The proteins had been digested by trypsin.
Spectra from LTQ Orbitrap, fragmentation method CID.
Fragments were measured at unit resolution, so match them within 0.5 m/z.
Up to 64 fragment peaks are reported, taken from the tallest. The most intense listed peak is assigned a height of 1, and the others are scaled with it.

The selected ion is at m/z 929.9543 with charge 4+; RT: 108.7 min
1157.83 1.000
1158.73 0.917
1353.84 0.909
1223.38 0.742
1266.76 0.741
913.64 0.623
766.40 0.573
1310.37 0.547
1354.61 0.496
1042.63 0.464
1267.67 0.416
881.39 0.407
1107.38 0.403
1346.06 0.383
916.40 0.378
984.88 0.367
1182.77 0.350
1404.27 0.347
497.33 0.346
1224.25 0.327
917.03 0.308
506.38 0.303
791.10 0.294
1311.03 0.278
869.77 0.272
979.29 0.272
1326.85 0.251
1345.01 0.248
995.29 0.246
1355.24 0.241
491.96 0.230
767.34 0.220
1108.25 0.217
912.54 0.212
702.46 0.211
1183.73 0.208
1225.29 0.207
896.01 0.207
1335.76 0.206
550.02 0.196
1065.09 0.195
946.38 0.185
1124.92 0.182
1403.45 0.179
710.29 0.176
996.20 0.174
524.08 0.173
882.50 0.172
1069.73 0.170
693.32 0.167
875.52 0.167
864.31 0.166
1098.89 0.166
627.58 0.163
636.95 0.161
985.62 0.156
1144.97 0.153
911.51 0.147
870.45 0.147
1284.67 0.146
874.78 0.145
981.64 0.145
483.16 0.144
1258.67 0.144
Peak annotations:
mz,ion
766.40,y(7)
881.39,y(8)
791.10,y(15)++
1042.63,y(20)++
1107.38,y(21)++
1157.83,y(22)++
1223.38,y(23)++
1266.76,y(24)++
1310.37,y(25)++
912.54,b(8)
506.38,b(9)++
550.02,b(10)++
636.95,b(12)++
702.46,b(13)++
1182.77,b(23)++
869.77,b(25)+++
1065.09,b(31)+++
1335.76,y(12)-H2O
864.31,y(8)-NH3 or y(16)++
946.38,b(18)++ or b(27)+++
984.88,y(19)++ or b(28)+++
1353.84,y(26)++ or y(12)
1403.45,y(27)++ or b(13)
767.34,y(7) 13C
882.50,y(8) 13C
Likeliest peptide: HFKEPSSVVSSSMTEDAAVFGGLKNMVDGLANTYK [confident, 99%]
Modified residues: none; Formula: C162H254N42O54S2; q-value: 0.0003; Measured neutral mass: 3715.788 Da; Order not fixed by the main ion series: H1-V8, D16-F20, G21-L23, K24-N25, M26-V27, G29-A31, N32-K35